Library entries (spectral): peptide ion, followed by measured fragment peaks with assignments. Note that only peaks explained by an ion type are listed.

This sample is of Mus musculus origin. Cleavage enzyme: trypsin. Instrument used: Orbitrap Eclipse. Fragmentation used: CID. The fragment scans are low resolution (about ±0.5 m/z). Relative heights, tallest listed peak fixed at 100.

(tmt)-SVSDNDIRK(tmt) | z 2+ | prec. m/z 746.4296
317.22=4 "b1"; 376.30=12 "y1"; 416.29=5 "b2"
437.85=9 "y5(2+)"; 558.86=4 "b8(2+)"; 618.37=34 "b4"
628.40=5 "y3-17"; 645.48=100 "y3"; 646.49=5 "y3 M+1"
714.42=33 "b5-18"; 737.60=55 "precursor-18(2+)"; 829.20=3 "b6-18"
847.32=94 "b6"; 857.40=3 "y5-17"; 874.39=25 "y5"
1076.37=5 "y7"; 1116.43=9 "b8"
Est. probability: 99%

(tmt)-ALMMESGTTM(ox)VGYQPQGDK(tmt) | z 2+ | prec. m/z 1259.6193
376.35=23 "y1"; 545.33=14 "b3"; 548.27=11 "y3"
773.32=100 "y5"; 805.42=33 "b5"; 884.31=22 "y6-17"
892.47=19 "b6"; 901.45=16 "y6"; 949.50=13 "b7"
1050.33=17 "b8"; 1064.43=10 "y7"; 1121.54=61 "y8"
1122.52=12 "y8 M+1"; 1133.46=12 "b9-18"; 1151.57=20 "b9"
1220.45=20 "y9"; 1221.52=11 "y9 M+1"; 1298.44=14 "b10"
1397.80=43 "b11"; 1468.71=11 "y11"; 1617.62=25 "b13"
1626.73=11 "y13"; 1713.98=23 "y14"; 1745.68=62 "b14"
1746.85=17 "b14 M+1"
Est. probability: 99%